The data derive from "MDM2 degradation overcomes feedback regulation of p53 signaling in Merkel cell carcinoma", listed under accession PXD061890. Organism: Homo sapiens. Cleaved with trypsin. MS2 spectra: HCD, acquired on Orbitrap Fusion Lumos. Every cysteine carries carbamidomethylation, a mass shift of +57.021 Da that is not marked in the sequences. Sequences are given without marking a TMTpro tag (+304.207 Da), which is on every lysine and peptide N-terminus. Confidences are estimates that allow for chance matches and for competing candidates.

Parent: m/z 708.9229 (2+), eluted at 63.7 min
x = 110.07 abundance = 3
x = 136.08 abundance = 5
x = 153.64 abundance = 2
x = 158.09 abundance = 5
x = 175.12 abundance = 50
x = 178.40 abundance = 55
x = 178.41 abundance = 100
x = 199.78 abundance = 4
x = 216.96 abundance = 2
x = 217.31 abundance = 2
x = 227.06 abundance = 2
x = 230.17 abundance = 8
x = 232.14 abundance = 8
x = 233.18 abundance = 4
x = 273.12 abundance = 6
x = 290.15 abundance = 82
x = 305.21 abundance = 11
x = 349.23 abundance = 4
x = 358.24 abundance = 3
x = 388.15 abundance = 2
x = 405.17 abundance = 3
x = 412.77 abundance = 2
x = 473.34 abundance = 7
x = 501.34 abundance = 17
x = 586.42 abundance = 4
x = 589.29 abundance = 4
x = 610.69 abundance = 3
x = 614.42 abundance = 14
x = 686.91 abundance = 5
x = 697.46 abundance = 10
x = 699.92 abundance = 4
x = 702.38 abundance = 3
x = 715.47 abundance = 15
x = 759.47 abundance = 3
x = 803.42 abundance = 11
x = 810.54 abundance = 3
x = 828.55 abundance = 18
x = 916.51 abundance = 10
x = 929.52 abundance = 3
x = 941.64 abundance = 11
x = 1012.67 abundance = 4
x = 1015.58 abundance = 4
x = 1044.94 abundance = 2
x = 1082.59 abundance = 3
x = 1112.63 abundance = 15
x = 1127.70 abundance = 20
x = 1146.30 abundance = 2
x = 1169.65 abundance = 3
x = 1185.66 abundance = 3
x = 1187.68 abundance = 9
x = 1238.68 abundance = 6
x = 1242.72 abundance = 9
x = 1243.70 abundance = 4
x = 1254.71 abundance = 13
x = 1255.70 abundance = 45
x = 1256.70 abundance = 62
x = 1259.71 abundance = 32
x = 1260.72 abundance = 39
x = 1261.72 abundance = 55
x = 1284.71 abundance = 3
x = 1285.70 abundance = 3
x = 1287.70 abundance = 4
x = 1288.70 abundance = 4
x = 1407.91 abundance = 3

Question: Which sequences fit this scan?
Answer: PVLTLLADDR - 99%

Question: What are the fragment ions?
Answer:
  158.09 y1-17
  175.12 y1
  273.12 y2-17
  290.15 y2
  305.21 whole tag
  388.15 y3-17
  405.17 y3
  473.34 a2
  501.34 b2
  586.42 a3
  589.29 y5
  614.42 b3
  697.46 b4-18
  699.92 p-18^2
  702.38 y6
  715.47 b4
  803.42 y7
  810.54 b5-18
  828.55 b5
  916.51 y8
  941.64 b6
  1012.67 b7
  1015.58 y9
  1127.70 b8
  1242.72 b9

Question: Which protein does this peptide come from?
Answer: F-box/WD repeat-containing protein 9 (FBXW9, Q5XUX1), residues 309 to 318.

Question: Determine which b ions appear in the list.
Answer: b2, b3, b4, b5, b6, b7, b8 and b9.

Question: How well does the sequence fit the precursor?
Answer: The calculated m/z equals 708.9227; accordingly, the error equals +0.3 ppm.

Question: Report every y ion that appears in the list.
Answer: y1, y2, y3, y5, y6, y7, y8 and y9.